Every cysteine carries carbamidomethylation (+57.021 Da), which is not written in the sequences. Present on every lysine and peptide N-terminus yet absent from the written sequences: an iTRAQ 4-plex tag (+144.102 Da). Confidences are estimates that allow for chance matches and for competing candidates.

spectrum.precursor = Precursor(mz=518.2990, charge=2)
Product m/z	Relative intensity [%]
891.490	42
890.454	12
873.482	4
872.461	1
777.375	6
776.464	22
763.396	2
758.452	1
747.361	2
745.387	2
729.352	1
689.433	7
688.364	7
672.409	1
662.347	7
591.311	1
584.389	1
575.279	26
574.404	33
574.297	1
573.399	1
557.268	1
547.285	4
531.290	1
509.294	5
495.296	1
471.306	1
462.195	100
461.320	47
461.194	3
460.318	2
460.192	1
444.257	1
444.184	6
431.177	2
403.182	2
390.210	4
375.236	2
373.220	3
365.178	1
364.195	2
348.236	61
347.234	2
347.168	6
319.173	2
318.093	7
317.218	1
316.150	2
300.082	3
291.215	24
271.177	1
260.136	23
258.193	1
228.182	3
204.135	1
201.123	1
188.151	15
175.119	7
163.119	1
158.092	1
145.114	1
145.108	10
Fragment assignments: 291.215 [y1 +K], 348.236 [y2 +G], 461.320 [y3 +L], 574.404 [y4 +I], 689.433 [y5 +D], 776.464 [y6 +S], 260.136 [b1 +D], 347.168 [b2 +S], 462.195 [b3 +D], 575.279 [b4 +I], 688.364 [b5 +L], 745.387 [b6 +G], 672.409 [y5-NH3], 758.452 [y6-H2O], 444.184 [b3-H2O], 557.268 [b4-H2O], 319.173 [a2], 547.285 [a4], 509.294 [p-H2O^2], 316.150 [internal SDI], 145.108 [intact tag]
Suggested sequence: DSDILGK
How sure: confident
Modifications: only the fixed ones
Formula: C39[13C]6H78N10[15N]2O15
Precursor error: -1.7 ppm
Share of listed intensity explained: 72%
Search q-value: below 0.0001
Residues the ladder does not order: none

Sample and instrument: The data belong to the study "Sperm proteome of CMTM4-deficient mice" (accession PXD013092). The sample was prepared from Mus musculus. Digestion: trypsin. The data come from Q Exactive.